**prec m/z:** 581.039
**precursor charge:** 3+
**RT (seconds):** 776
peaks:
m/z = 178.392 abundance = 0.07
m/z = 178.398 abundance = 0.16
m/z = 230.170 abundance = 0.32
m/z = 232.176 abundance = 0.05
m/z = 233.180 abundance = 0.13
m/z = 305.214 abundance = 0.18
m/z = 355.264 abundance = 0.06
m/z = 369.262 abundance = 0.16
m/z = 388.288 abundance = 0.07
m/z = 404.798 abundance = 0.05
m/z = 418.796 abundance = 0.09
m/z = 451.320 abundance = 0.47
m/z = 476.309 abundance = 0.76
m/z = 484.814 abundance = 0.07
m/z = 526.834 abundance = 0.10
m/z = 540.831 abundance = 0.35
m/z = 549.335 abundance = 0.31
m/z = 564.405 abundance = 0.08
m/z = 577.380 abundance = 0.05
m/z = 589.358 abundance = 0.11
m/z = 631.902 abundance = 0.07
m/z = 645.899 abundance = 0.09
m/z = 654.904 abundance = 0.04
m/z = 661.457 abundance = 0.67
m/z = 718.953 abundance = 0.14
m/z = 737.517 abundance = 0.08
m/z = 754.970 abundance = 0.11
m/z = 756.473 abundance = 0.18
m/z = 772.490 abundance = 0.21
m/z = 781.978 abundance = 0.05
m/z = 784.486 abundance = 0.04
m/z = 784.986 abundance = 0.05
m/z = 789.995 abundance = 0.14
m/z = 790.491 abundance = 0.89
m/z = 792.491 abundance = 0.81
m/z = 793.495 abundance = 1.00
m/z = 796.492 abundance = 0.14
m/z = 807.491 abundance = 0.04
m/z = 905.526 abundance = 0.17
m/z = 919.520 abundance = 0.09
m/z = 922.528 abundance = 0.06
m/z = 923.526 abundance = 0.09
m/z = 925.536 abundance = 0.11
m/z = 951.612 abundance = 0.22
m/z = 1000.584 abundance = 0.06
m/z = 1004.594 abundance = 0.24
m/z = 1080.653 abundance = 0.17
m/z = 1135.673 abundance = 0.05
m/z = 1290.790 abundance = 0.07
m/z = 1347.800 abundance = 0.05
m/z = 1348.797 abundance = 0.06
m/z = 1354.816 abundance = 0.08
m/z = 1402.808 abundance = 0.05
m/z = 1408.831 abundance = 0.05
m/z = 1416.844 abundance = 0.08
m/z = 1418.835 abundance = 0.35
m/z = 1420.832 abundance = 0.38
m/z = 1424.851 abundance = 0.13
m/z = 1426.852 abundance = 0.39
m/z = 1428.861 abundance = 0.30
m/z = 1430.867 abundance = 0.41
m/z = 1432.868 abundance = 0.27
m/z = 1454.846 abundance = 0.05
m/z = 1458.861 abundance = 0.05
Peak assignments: 451.320: y(1) +K[+304.2071], 564.405: y(2) +I, 661.457: y(3) +P, 790.491: y(4) +E, 905.526: y(5) +D, 1004.594: y(6) +V, 737.517: b(1) +[+304.2071]-K[+304.2071], 369.262: b(1)^2+, 418.796: b(2)^2+ +V, 951.612: b(3) +D, 476.309: b(3)^2+, 1080.653: b(4) +E, 540.831: b(4)^2+, 589.358: b(5)^2+ +P, 1290.790: b(6) +I, 645.899: b(6)^2+, 772.490: y(4)-18, 305.214: intact tag
Proposed peptide: [+304.2071]-K[+304.2071]VDEPIK[+304.2071], secure, 99%
Modifications: a TMTpro tag on the N-terminus, a TMTpro tag on K1 and a TMTpro tag on K7 | Molecular formula: C61[13C]21H140N12[15N]6O21 | Monoisotopic mass: 1740.0967 Da | Backbone bonds with an ion: 6 of 6 | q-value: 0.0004 | Source protein: Aspartate--tRNA ligase, cytoplasmic (DPS1, P04802) | Residues: 174-180 | Protein's organism: Saccharomyces cerevisiae | Neutral mass: 1740.095 Da | Order taken from the database: none

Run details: Sample from Saccharomyces cerevisiae. Sample details: strain: W303; material: cells; genotype: wild type; medium: YEPD (yeast extract, peptone, glucose); method: TMT isobaric labelling. The proteins were cleaved with trypsin. Fragmented by HCD.